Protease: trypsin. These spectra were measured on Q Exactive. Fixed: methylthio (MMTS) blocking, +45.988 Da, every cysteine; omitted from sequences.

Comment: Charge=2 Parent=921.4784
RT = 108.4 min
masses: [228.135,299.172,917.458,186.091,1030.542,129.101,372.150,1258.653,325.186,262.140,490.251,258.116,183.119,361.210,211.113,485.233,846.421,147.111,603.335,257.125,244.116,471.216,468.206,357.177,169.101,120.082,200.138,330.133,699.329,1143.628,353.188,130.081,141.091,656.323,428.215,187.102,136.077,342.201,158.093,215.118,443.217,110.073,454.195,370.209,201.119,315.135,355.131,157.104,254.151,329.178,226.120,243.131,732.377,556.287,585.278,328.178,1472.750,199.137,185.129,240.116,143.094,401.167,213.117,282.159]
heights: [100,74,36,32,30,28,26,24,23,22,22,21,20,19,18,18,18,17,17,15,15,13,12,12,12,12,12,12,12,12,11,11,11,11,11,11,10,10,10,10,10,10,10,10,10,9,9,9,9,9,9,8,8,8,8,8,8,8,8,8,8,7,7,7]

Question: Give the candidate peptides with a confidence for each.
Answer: {"INAADVDIIANELEVDK": "99%"}

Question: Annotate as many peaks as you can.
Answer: 129.10 is y_1-H2O, 147.11 is y_1, 185.13 is int. IA, 200.14 is a_2, 228.14 is b_2, 257.13 is int. NAA, 262.14 is y_2, 299.17 is b_3, 342.20 is int. DII, 357.18 is int. NEL, 361.21 is y_3, 370.21 is b_4, 372.15 is int. NAAD, 401.17 is int. ADVD, 428.22 is int. IANE, 443.22 is int. DVDI, 468.21 is b_5-NH3, 485.23 is b_5, 490.25 is y_4, 603.34 is y_5, 699.33 is b_7, 732.38 is y_6, 846.42 is y_7, 917.46 is y_8, 1030.54 is y_9, 1143.63 is y_10, 1258.65 is y_11, 1472.75 is y_13

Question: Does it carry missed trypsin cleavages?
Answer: There are none.

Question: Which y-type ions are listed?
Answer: y1, y2, y3, y4, y5, y6, y7, y8, y9, y10, y11 and y13.

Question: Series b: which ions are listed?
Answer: b2, b3, b4, b5 and b7.